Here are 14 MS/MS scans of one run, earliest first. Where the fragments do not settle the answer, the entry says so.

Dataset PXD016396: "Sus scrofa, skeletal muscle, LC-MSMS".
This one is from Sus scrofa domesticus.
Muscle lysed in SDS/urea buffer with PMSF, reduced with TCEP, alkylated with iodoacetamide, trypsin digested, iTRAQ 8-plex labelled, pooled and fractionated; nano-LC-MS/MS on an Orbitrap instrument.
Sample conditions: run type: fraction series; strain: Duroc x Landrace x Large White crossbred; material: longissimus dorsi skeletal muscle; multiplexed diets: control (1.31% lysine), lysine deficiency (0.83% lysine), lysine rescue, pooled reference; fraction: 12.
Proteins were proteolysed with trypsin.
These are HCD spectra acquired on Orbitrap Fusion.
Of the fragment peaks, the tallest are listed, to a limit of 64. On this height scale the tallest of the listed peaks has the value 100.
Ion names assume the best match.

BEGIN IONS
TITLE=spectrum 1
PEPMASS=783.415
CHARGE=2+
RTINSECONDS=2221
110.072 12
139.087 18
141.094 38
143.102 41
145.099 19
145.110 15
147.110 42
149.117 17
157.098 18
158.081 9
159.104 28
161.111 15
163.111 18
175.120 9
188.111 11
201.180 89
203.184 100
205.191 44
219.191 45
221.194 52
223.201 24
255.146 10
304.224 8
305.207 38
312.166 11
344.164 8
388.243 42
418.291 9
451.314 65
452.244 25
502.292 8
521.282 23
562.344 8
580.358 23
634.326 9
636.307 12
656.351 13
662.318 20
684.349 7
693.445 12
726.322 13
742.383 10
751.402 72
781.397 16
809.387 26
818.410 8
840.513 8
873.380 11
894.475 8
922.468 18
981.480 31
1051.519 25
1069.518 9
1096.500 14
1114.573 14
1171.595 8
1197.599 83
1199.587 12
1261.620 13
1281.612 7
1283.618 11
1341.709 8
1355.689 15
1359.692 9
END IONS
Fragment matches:
451.31 y1 +K[iTRAQ8plex]
580.36 y2 +E
693.45 y3 +L
840.51 y4 +F
1114.57 y7 +GGC[Carbamidomethyl]
452.24 b1 +[iTRAQ8plex]-M[Oxidation]
726.32 b4 +GGC[Carbamidomethyl]
873.38 b5 +F
562.34 y2-H2O
502.29 b3-CH4SO
662.32 b4-CH4SO
809.39 b5-CH4SO
922.47 b6-CH4SO
1051.52 b7-CH4SO
Peptide matches: {"[iTRAQ8plex]-M[Oxidation]GGC[Carbamidomethyl]FLEK[iTRAQ8plex]": 0.80, "another sequence or form": 0.20}

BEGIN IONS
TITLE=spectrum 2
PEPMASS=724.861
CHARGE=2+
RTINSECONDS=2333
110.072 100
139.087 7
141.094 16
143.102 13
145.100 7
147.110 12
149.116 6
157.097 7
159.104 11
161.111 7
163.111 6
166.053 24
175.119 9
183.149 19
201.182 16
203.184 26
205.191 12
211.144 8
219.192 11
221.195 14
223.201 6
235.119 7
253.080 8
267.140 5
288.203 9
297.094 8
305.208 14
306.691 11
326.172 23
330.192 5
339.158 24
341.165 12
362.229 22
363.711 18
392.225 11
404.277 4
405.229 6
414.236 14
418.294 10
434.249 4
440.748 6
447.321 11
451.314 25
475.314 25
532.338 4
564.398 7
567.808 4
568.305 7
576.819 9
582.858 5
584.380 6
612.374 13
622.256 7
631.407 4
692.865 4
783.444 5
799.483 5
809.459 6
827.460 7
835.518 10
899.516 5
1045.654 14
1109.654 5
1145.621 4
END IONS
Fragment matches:
166.05 y1 +M[Oxidation]
297.09 y2 +M
622.26 y5 +PLD
362.23 b1 +[iTRAQ8plex]-G
475.31 b2 +I
612.37 b3 +H
827.46 b5 +NT
414.24 b5++
576.82 b8++ +PLD
809.46 b5-H2O
405.23 b5-H2O++
567.81 b8-H2O++
568.31 b8-NH3++
447.32 a2
584.38 a3
692.87 precursor-CH4SO++
326.17 int PLD
110.07 imm(H)
Peptide matches: {"[iTRAQ8plex]-GIHNTPLDMM[Oxidation]": 0.90, "[iTRAQ8plex]-GIHNTPLDM[Oxidation]M": 0.10}
Share of listed intensity explained: 40%; Order not shown by the fragments: N4-T5, P6-D8

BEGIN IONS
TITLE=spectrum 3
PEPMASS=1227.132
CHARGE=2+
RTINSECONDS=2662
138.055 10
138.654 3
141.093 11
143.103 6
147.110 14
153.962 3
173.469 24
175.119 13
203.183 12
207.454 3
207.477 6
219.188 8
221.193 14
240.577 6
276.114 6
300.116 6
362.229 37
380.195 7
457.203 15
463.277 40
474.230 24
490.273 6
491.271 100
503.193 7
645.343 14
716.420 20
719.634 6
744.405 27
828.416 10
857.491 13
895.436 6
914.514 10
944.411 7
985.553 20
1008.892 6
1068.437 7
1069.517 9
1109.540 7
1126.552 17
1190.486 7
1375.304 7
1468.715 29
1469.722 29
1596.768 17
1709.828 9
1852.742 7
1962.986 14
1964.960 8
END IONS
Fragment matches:
175.12 y1 +R
474.23 y4 +P[Oxidation]GE
828.42 y8
1069.52 y11 +PSG
1126.55 y12 +G
1468.72 y16
1596.77 y18 +GA
1709.83 y19 +L
1962.99 y22 +PGV
362.23 b1 +[iTRAQ8plex]-G
491.27 b2 +E
645.34 b4 +PG
744.41 b5 +V
857.49 b6 +L
914.51 b7 +G
985.55 b8 +A
457.20 y4-NH3
1109.54 y12-NH3
463.28 a2
716.42 a5
300.12 int P[Oxidation]GE
1469.72 y16 13C
Peptide matches: {"[iTRAQ8plex]-GEPGVLGAP[Oxidation]GTAGPSGPSGLP[Oxidation]GER": 0.70, "another sequence or form": 0.30}

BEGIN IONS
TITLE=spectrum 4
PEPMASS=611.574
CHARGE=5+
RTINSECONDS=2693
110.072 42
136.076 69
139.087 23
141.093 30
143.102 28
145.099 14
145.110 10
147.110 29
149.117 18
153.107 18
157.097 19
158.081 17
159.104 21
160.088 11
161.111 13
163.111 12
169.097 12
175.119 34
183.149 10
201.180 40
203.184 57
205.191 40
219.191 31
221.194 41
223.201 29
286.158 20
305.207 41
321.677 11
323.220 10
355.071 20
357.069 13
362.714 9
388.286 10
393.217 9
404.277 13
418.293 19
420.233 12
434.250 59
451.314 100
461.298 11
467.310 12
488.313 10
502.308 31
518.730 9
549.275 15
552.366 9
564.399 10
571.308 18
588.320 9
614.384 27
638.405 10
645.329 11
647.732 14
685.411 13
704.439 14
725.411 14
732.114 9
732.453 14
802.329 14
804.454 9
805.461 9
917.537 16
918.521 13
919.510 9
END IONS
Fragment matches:
451.31 y1 +K[iTRAQ8plex]
614.38 y2 +Y
434.25 b1 +[iTRAQ8plex]-E
571.31 b2 +H
286.16 b2++
502.31 b3++ +K[iTRAQ8plex]
647.73 b11+++
685.41 b12+++ +I
704.44 b13+++ +G
725.41 y3-NH3
805.46 y11-H2O++
110.07 imm(H)
136.08 imm(Y)
Peptide matches: {"[iTRAQ8plex]-EHK[iTRAQ8plex]PLVLRPVYIGTVQYK[iTRAQ8plex] with an M+1 precursor": 0.65, "another sequence or form": 0.35}

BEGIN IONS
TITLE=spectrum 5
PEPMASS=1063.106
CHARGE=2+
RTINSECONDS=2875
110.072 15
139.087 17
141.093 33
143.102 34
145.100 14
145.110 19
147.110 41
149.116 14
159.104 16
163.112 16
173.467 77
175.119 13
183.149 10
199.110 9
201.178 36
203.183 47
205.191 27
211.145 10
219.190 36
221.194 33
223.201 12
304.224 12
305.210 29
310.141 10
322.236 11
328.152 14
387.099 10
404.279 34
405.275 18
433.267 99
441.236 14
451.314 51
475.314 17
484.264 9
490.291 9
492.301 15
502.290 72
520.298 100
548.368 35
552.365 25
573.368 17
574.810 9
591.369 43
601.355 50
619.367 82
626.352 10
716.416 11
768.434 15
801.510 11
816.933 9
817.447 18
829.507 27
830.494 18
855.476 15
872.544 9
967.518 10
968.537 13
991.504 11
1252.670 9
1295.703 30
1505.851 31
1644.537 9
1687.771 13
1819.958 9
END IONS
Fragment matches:
451.31 y1 +K[iTRAQ8plex]
552.37 y2 +T
768.43 y4 +SE
855.48 y5 +S
968.54 y6 +L
1295.70 y9 +PTE
1505.85 y11 +PL
433.27 b1 +[iTRAQ8plex]-Q
520.30 b2 +S
619.37 b3 +V
716.42 b4 +P
829.51 b5 +L
502.29 b2-H2O
601.36 b3-H2O
405.28 a1
492.30 a2
591.37 a3
801.51 a5
305.21 cleaved tag
Peptide matches: {"[iTRAQ8plex]-QSVPLPTELSSETK[iTRAQ8plex] with an M+1 precursor": 0.99}
Share of listed intensity explained: 46%; Order not shown by the fragments: P6-E8, S11-E12

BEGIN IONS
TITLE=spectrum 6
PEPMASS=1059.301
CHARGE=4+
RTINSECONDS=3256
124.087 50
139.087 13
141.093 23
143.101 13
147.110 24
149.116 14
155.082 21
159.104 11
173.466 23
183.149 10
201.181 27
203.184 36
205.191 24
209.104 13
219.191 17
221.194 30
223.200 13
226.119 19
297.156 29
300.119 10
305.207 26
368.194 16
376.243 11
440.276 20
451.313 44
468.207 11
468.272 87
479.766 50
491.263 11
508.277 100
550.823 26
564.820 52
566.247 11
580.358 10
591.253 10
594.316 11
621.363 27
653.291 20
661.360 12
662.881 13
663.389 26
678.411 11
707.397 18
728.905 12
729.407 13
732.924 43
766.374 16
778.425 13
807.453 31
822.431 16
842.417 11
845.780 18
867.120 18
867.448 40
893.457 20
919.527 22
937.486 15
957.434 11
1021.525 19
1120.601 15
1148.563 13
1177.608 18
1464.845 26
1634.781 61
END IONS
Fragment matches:
451.31 y1 +K[iTRAQ8plex]
1464.85 y11
732.92 y11++
919.53 y14++ +PIY
376.24 b1 +[iTRAQ8plex]-A
594.32 b3 +M[Oxidation]A
707.40 b4 +I
822.43 b5 +N[Deamidated]
893.46 b6 +A
1021.53 b8 +AG
1120.60 b9 +V
1177.61 b10 +G
Peptide matches: {"[iTRAQ8plex]-AM[Oxidation]AIN[Deamidated]AAGVGPPSEPSDPAVAGDPIYPPGPPSRPEVK[iTRAQ8plex]": 0.90}
Share of listed intensity explained: 18%; Order not shown by the fragments: M2-A3, A7-G8, P11-D23, P24-Y26, P27-V36

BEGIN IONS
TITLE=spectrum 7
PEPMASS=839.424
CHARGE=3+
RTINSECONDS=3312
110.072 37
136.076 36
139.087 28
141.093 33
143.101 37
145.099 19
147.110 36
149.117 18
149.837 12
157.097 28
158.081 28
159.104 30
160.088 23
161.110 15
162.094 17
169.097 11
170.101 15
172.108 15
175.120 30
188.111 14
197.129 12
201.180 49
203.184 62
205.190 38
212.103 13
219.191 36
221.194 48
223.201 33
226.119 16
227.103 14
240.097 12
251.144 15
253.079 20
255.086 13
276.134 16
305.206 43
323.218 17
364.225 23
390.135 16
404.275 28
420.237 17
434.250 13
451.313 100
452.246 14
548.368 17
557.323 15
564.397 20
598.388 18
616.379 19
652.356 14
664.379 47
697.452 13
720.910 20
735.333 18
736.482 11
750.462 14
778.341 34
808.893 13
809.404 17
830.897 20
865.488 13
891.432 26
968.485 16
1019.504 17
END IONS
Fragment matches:
451.31 y1 +K[iTRAQ8plex]
598.39 y2 +F
697.45 y3 +V
452.25 b1 +[iTRAQ8plex]-M[Oxidation]
652.36 b3 +TV
968.49 b6 +GC[Carbamidomethyl]V
136.08 imm(Y)
Peptide matches: {"[iTRAQ8plex]-M[Oxidation]TVGC[Carbamidomethyl]VAGDEESYVVFK[iTRAQ8plex] with an M+1 precursor": 0.55, "another sequence or form": 0.45}

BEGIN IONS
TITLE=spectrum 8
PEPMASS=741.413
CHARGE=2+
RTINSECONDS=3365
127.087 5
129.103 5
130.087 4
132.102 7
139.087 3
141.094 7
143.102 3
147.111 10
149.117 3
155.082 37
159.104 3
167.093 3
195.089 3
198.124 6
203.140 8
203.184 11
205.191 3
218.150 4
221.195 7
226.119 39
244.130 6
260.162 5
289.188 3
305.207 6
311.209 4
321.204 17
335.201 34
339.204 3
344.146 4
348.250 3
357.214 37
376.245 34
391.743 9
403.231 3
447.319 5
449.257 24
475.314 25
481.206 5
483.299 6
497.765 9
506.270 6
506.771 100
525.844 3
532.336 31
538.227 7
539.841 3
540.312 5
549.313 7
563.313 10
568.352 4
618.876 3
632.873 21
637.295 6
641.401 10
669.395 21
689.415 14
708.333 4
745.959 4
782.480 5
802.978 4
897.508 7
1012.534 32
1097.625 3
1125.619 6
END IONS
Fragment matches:
132.10 y1 +L
203.14 y2 +A
260.16 y3 +G
357.21 y4 +P
376.25 b1 +[iTRAQ8plex]-A
475.31 b2 +V
532.34 b3 +G
669.40 b4 +H
782.48 b5 +L
897.51 b6 +D
449.26 b6++
1012.53 b7 +D
506.77 b7++
1125.62 b8 +L
563.31 b8++
339.20 y4-H2O
497.77 b7-H2O++
348.25 a1
447.32 a2
641.40 a4
1097.63 a8
127.09 int PG-CO
155.08 int PG
167.09 int GH-CO
195.09 int GH
226.12 int PGA
344.15 int LDD
481.21 int HLDD
Peptide matches: {"[iTRAQ8plex]-AVGHLDDLPGAL": 0.99}
Share of listed intensity explained: 66%; Order not shown by the fragments: none

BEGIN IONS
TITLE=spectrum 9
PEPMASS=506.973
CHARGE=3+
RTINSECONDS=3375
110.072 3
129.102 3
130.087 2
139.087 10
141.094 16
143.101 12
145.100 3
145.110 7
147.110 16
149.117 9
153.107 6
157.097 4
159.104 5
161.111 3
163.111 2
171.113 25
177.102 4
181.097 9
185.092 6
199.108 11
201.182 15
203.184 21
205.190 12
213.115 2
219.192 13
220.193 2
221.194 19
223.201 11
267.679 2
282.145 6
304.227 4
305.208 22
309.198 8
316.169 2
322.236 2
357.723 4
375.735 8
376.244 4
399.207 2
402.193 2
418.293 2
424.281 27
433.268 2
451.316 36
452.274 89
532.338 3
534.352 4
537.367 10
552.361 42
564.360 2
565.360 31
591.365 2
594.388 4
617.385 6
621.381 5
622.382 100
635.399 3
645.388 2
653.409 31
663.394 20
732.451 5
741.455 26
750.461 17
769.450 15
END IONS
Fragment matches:
451.32 y1 +K[iTRAQ8plex]
552.36 y2 +T
653.41 y3 +T
750.46 y4 +P
375.74 y4++
452.27 b1 +[iTRAQ8plex]-F
565.36 b2 +L
622.38 b3 +G
769.45 b4 +F
534.35 y2-H2O
267.68 y2-H2O++
635.40 y3-H2O
732.45 y4-H2O
424.28 a1
537.37 a2
594.39 a3
741.46 a4
171.11 int LG
181.10 int PT-H2O
199.11 int PT
Peptide matches: {"[iTRAQ8plex]-FLGFPTTK[iTRAQ8plex]": 0.99}
Share of listed intensity explained: 62%; Order not shown by the fragments: none

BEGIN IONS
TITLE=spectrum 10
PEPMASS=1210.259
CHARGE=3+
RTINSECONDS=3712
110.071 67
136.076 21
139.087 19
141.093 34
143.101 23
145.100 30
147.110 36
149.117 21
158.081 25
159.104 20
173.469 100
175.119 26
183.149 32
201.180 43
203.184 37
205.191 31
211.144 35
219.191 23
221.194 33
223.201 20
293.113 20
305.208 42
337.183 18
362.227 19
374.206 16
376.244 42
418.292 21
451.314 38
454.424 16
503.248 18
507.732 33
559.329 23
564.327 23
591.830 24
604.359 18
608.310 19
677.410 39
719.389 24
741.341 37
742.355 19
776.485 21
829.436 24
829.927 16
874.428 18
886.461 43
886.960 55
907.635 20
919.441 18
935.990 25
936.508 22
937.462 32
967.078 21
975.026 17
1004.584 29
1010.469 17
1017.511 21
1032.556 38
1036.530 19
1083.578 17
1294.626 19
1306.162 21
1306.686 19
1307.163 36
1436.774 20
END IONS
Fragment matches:
175.12 y1 +R
559.33 y4 +VVW
1032.56 y8
376.24 b1 +[iTRAQ8plex]-A
604.36 b3 +LD
719.39 b4 +D
937.46 b6 +MS
1036.53 b7 +V
1294.63 b9 +EE
919.44 b6-H2O
110.07 imm(H)
Peptide matches: {"[iTRAQ8plex]-ALDDMSVEEQGTLALQC[Carbamidomethyl]EVSDHQAHVVWR with an M+1 precursor": 0.85, "another sequence or form": 0.15}
Share of listed intensity explained: 18%; Order not shown by the fragments: L2-D3, M5-S6, Q10-D21, H22-H25, V26-W28

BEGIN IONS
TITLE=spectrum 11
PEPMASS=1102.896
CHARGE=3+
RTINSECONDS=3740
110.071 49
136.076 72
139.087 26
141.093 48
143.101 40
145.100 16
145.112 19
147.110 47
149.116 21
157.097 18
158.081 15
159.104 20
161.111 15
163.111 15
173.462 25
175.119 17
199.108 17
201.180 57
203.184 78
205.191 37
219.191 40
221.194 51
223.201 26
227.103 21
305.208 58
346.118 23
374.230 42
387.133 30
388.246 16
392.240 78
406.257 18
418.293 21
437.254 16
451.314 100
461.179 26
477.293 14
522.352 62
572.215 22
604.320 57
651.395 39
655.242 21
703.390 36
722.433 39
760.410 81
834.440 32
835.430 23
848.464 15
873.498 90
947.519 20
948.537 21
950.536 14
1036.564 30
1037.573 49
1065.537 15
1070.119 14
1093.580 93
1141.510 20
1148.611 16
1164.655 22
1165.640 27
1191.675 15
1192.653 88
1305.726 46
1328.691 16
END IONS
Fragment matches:
451.31 y1 +K[iTRAQ8plex]
522.35 y2 +A
651.40 y3 +E
722.43 y4 +A
950.54 y6 +DL
1037.57 y7 +S
1165.64 y8 +Q
1328.69 y9 +Y
392.24 b1 +[iTRAQ8plex]-S
604.32 b3 +PD
703.39 b4 +V
760.41 b5 +G
873.50 b6 +L
1036.56 b7 +Y
1093.58 b8 +G
1192.65 b9 +V
1305.73 b10 +I
1148.61 y8-NH3
1164.66 a9
157.10 int VG
199.11 int PE-CO
227.10 int PE
346.12 int C[Carbamidomethyl]GQ
387.13 int PEC[Carbamidomethyl]
136.08 imm(Y)
Peptide matches: {"[iTRAQ8plex]-SPDVGLYGVIPEC[Carbamidomethyl]GQTYQSDLAEAK[iTRAQ8plex] with an M+1 precursor": 0.98}
Share of listed intensity explained: 52%; Order not shown by the fragments: P2-D3, P11-T16, D20-L21

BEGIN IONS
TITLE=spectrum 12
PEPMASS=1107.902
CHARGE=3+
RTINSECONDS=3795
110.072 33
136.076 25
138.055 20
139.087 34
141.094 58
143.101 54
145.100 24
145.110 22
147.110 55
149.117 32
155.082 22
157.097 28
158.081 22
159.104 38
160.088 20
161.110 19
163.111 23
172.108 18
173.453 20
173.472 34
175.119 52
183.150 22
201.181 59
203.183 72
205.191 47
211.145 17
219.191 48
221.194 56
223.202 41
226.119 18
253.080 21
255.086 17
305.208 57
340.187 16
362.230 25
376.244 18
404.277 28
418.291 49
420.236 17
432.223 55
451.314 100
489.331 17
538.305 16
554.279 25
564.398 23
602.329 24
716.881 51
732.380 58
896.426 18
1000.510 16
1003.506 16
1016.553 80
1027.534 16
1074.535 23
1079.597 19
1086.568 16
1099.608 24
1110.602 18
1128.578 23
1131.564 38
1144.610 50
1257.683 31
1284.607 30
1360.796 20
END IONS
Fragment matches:
175.12 y1 +R
160.09 y3++ +GS
432.22 y4 +P[Oxidation]
602.33 y6 +GL
1016.55 y10
1144.61 y12 +GA
1257.68 y13 +L
362.23 b1 +[iTRAQ8plex]-G
732.38 b5
1003.51 b8 +P[Oxidation]GT
1074.54 b9 +A
1131.56 b10 +G
226.12 int AGP
Peptide matches: {"[iTRAQ8plex]-GPSGEP[Oxidation]GTAGPP[Oxidation]GTP[Oxidation]GPQGILGAPGFLGLP[Oxidation]GSR": 0.30, "another sequence or form": 0.70}

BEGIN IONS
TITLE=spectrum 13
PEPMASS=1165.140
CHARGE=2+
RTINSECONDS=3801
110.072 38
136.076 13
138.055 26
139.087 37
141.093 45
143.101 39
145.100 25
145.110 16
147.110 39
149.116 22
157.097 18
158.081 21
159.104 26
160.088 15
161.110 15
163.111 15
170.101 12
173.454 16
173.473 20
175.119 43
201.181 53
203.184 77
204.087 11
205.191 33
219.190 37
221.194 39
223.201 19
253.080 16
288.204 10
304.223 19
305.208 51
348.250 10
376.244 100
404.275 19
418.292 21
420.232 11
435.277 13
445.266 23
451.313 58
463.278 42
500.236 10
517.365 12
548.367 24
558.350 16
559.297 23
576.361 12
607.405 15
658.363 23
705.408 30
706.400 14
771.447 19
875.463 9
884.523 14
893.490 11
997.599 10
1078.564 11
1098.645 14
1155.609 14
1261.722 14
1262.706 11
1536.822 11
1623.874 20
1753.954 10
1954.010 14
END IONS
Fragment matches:
175.12 y1 +R
559.30 y5
658.36 y6 +V
771.45 y7 +I
884.52 y8 +L
997.60 y9 +L
1098.65 y10 +T
1261.72 y11 +Y
1536.82 y14 +TSS
1623.87 y15 +S
376.24 b1 +[iTRAQ8plex]-A
463.28 b2 +S
576.36 b3 +I
705.41 b4 +E
893.49 b6 +ST
445.27 b2-H2O
558.35 b3-H2O
875.46 b6-H2O
348.25 a1
548.37 a3
136.08 imm(Y)
Peptide matches: {"[iTRAQ8plex]-ASIESTSSYTLLIVGNVNR with an M+1 precursor": 0.99}
Share of listed intensity explained: 32%; Order not shown by the fragments: G15-N18

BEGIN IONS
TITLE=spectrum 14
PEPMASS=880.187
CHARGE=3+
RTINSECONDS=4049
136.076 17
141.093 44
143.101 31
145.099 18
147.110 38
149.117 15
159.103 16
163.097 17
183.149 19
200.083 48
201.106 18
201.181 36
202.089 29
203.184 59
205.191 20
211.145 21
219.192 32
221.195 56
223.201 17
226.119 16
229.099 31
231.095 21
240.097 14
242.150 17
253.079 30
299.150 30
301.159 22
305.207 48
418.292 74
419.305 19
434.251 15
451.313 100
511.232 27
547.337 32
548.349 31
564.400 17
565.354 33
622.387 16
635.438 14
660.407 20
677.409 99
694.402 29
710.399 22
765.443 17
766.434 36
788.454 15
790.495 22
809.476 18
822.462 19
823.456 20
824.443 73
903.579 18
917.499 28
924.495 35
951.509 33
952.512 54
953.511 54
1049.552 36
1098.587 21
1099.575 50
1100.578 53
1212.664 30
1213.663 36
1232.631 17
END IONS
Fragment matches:
451.31 y1 +K[iTRAQ8plex]
564.40 y2 +L
635.44 y3 +A
418.29 b1 +[iTRAQ8plex]-I
824.44 b4 +YQD
1049.55 b6 +PQ
136.08 imm(Y)
Peptide matches: {"[iTRAQ8plex]-IYQDPQVM[Oxidation]LAPLISIALK[iTRAQ8plex] with an M+1 precursor": 0.50, "[iTRAQ8plex]-IYQDPQVMLAP[Oxidation]LISIALK[iTRAQ8plex] with an M+1 precursor": 0.15, "another sequence or form": 0.35}